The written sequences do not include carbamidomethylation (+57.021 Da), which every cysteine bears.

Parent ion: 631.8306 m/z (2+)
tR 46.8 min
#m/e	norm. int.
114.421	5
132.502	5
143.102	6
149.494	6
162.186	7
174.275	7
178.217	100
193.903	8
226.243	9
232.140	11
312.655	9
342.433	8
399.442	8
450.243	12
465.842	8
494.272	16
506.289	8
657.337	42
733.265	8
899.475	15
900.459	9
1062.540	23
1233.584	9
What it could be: {"VTYK[GG]YYVGR": "99%"}
Mods: a diglycine remnant of ubiquitin on K4
Chemical formula: C59H87N15O16
Theoretical neutral mass: 1261.6455 Da
Error: +0.9 ppm
Cleavages seen: 5 of 8
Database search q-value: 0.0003
Protein: PCI domain-containing protein 2 (PCID2, Q5JVF3)
Position in protein: 210-218
Organism: Homo sapiens
Measured neutral mass: 1261.647 Da
Stretches of unproven order: V1-T2, Y6-V7, G8-R9
Peak identities: 232.14 y2, 450.24 y6^2, 494.27 y4, 657.34 y5, 899.48 y6, 1062.54 y7

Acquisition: In terms of species, the sample is from Homo sapiens. Experimental condition: strain: HEK293T; material: cells; genotype: mysterin ATPase mutant (K2426A/K2775A) overexpression; extract: K-ε-GG ubiquitin remnant peptide enrichment. Digest: trypsin. Recorded with HCD fragmentation (instrument: Orbitrap Fusion Lumos).